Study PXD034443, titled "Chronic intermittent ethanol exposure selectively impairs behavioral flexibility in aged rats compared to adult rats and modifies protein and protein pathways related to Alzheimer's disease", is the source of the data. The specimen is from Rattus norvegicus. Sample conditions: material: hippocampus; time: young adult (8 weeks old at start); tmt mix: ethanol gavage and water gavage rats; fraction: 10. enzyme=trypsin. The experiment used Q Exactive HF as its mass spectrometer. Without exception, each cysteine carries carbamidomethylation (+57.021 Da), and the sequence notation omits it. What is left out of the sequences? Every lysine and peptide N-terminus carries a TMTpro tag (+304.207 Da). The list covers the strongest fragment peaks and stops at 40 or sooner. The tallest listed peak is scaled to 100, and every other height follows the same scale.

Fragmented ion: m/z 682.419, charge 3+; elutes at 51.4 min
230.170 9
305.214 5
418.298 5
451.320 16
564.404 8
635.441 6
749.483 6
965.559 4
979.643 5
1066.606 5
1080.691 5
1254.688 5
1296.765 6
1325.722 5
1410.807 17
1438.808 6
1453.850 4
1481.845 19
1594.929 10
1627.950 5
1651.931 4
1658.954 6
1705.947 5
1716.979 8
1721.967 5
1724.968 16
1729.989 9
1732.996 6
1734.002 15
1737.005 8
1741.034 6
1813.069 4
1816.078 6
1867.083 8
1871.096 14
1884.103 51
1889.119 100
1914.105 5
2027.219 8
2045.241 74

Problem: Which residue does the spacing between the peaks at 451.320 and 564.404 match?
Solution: For a gap of 113.084, the match is leucine or isoleucine (L/I), with residue mass 113.084.

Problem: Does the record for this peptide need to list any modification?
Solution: No, none to report.

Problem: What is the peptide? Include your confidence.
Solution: LKETSENALK
Probability correct: 99%

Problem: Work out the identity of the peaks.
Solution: 451.320 y1; 564.404 y2; 635.441 y3; 749.483 y4; 965.559 y6; 1066.606 y7; 1627.950 y9; 418.298 b1; 979.643 b3; 1080.691 b4; 1296.765 b6; 1410.807 b7; 1481.845 b8; 1594.929 b9; 1453.850 a8; 2045.241 p; 305.214 cleaved tag

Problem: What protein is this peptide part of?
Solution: Heat shock 70kDa protein 4-like (Predicted), isoform CRA_a (Hspa4l_predicted, A6II31), residues 125 to 134; it is shared, with other genes numbering 1.

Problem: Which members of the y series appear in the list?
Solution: y1, y2, y3, y4, y6, y7 and y9.

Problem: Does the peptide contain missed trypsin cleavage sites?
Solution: 1 (after K2).

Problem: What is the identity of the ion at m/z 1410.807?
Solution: m/z 1410.807 = b7; the first 7 residues (LKETSEN), charge 1+.